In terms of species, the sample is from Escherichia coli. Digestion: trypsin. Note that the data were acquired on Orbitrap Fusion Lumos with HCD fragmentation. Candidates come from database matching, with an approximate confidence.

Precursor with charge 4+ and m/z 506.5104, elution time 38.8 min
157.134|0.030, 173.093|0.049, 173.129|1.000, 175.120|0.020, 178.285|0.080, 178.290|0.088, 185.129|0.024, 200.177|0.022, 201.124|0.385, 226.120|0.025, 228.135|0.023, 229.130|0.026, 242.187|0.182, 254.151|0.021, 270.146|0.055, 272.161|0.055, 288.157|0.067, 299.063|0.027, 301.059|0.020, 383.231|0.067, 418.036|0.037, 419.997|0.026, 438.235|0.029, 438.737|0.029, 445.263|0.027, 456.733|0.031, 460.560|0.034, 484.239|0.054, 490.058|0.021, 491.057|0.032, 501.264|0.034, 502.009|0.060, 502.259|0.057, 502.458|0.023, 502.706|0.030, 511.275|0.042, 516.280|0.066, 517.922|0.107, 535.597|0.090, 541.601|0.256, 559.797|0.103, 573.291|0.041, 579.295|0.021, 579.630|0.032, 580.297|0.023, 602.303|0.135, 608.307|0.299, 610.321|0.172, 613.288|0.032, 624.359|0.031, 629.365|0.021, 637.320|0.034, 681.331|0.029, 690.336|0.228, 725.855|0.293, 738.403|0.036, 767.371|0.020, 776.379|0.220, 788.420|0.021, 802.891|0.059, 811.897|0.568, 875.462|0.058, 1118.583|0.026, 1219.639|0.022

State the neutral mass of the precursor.
It is 2022.012 Da, since (m/z − 1.00728) × 4 gives that value.

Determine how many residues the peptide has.
It contains 20 residues.

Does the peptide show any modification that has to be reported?
Yes. Modification entry: carbamidomethylation on C8.

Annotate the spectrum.
internal IA-CO at 157.13, internal AT at 173.09, a2 at 173.13, y1 at 175.12, internal IA at 185.13, b2 at 201.12, internal NI at 228.14, y2-NH3 at 229.13, internal SIA-H2O at 254.15, b3-H2O at 270.15, internal SIA at 272.16, b3 at 288.16, b4-H2O at 383.23, y8++ at 438.24, y8++ iso1 at 438.74, y13+++ at 460.56, y14+++ at 484.24, prec-H2O++++ at 502.01, prec-NH3++++ at 502.26, y5 at 511.28, y10++ at 516.28, y15+++ at 517.92, y16+++ at 541.60, y11++ at 559.80, y17+++ at 579.30, y17+++ iso1 at 579.63, y18+++ at 608.31, y12++ at 610.32, y6 at 624.36, y13-H2O++ at 681.33, y13++ at 690.34, y14++ at 725.86, y7 at 738.40, y15-H2O++ at 767.37, y15++ at 776.38, y16-H2O++ at 802.89, y16++ at 811.90, y8 at 875.46, y11 at 1118.58, y12 at 1219.64

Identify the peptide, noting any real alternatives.
SISIATAC[Carbamidomethyl]TSGVHNIGHAAR
Certainty: confident

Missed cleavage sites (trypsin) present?
None.